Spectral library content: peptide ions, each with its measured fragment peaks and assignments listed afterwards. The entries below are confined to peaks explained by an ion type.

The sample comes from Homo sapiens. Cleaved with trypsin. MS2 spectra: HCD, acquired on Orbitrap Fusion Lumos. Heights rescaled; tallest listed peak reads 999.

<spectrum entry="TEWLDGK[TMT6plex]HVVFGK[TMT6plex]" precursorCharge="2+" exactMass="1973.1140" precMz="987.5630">
<mz_values>159.091 230.169 231.095 376.276 417.178 433.298 580.366 636.913 665.424 679.435 722.938 778.501 779.482 872.520 915.560 978.559 1031.568 1059.569 1196.624 1267.705 1295.693 1394.765 1541.834</mz_values>
<intensity_values>102 366 37 88 74 208 328 47 999 295 129 200 114 228 249 95 87 149 182 48 113 84 60</intensity_values>
<ann>"imm(W)" "whole tag" "b2" "y1" "b3" "y2" "y3" "y7++" "y8++" "y4" "y9++" "y5" "y10++" "y11++" "y6" "p-H2O++" "a7" "b7" "b8" "a9" "b9" "b10" "b11"</ann>
</spectrum>
Est. probability: 99%

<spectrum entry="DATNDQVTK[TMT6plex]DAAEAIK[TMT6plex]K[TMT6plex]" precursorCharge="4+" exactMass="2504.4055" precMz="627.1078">
<mz_values>159.076 187.071 216.097 230.170 244.092 270.108 288.118 331.124 358.136 367.271 376.276 423.812 459.329 517.190 523.852 554.357 559.371 574.339 588.039 594.889 621.061 652.402 663.748 673.408 702.091 740.105 773.787</mz_values>
<intensity_values>238 135 81 387 54 77 81 98 68 58 211 93 282 59 328 305 502 164 999 425 537 650 451 78 446 402 191</intensity_values>
<ann>"a2" "b2" "internal TN" "whole tag" "internal DQ" "b3-H2O" "b3" "internal TND" "internal NDQ" "y2++" "y1" "y3++" "y4++" "b5" "y5++" "y9+++" "y6++" "internal TK[TMT6plex]D" "y10+++" "y7++" "y11+++" "y8++" "y12+++" "internal VTK[TMT6plex]D" "y13+++" "y14+++" "y15+++"</ann>
</spectrum>
Est. probability: 99%

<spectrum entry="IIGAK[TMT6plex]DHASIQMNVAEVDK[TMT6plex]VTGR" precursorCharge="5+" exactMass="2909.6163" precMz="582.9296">
<mz_values>173.091 175.118 199.180 201.086 227.175 230.170 246.090 333.188 395.261 432.255 452.774 455.266 482.792 502.309 518.311 552.821 557.825 561.827 566.830 569.987 602.349 609.364 618.370 651.883 673.392 682.398 700.393 708.904 739.407 747.918 774.424 796.430 804.941 827.515</mz_values>
<intensity_values>27 45 102 29 26 71 32 39 257 32 148 25 63 319 119 131 66 254 604 37 999 144 223 204 31 564 43 148 32 156 55 49 263 30</intensity_values>
<ann>"internal AE-CO" "y1" "a2" "internal AE" "b2" "whole tag" "internal MN" "y3" "y5++" "y4" "y6++" "b11+++" "b7++" "y7++" "b8++" "b9-H2O++" "y8-H2O++" "b9++" "y8++" "b14+++" "y9++" "b10-H2O++" "b10++" "y10++" "b11-H2O++" "b11++" "y11-NH3++" "y11++" "b12-NH3++" "b12++" "y12++" "b13-NH3++" "b13++" "b6"</ann>
</spectrum>
Est. probability: 99%

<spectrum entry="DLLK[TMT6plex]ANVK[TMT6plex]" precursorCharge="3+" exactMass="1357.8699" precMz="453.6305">
<mz_values>186.087 201.124 229.119 230.171 376.277 429.303 471.351 475.345 500.833 509.346 542.386 543.348 557.375 565.888 572.361 584.436 589.388 643.400 656.429 660.425 699.461 770.498</mz_values>
<intensity_values>30 999 263 995 898 51 294 381 128 333 51 66 82 124 83 32 235 74 60 253 78 40</intensity_values>
<ann>"internal AN" "a2" "b2" "whole tag" "y1" "internal K[TMT6plex]A" "internal LK[TMT6plex]" "y2" "y5-NH3++" "y5++" "internal LK[TMT6plex]A" "internal K[TMT6plex]AN" "y6-NH3++" "y6++" "y3-NH3" "internal LLK[TMT6plex]" "y3" "y4-NH3" "internal LK[TMT6plex]AN" "y4" "b4" "b5"</ann>
</spectrum>
Est. probability: 99%

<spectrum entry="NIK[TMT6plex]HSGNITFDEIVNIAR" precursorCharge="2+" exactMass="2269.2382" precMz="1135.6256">
<mz_values>175.118 200.139 230.170 246.156 359.240 456.255 473.285 557.399 572.352 585.392 685.434 694.455 722.451 728.888 729.388 784.899 793.411 793.914 809.482 814.478 849.953 866.505 929.504 956.507 980.543 1013.554 1022.062 1065.633 1076.562 1093.639 1126.622 1127.119 1127.613 1177.620 1456.770 1457.768 1461.775 1462.774 1548.803 1549.802 1685.867</mz_values>
<intensity_values>355 132 748 138 109 85 135 180 148 742 229 141 372 119 146 81 293 467 117 901 77 89 109 70 214 83 369 83 136 101 108 542 999 219 167 198 174 206 234 379 120</intensity_values>
<ann>"y1" "a2" "whole tag" "y2" "y3" "y4-NH3" "y4" "a3" "y5" "b3" "y6" "a4" "b4" "b11++" "b11++ M+1" "b12-NH3++" "b12++" "b12++ M+1" "b5" "y7" "b13++" "b6" "y8" "b15++" "b7" "y16-NH3++" "y16++" "a8" "y9" "b8" "p-H2O++" "p-NH3++" "p-NH3++ M+1" "y10" "b11" "b11 M+1" "y13" "y13 M+1" "y14" "y14 M+1" "y15"</ann>
</spectrum>
Est. probability: 99%